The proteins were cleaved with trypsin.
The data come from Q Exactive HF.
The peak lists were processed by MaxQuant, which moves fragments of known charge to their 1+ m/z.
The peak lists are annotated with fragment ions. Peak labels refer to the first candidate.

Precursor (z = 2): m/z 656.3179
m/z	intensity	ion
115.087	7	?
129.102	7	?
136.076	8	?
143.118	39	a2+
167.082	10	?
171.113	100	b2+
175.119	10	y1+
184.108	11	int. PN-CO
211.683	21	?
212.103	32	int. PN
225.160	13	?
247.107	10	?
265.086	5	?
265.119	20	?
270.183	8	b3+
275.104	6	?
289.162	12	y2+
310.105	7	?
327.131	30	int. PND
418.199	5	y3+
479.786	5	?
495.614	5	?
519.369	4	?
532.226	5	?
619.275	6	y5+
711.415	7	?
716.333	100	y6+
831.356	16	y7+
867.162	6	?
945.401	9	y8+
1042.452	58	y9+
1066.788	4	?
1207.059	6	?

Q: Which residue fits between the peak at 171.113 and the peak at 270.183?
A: Spacing 99.070 -> valine (V), residue mass 99.068.

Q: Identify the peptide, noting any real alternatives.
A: VAVPNDPSNENR
Certainty: very strong, 99%

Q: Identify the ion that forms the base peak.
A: m/z 171.113 is due to b2+, that is, the first 2 residues (VA), charge 1+.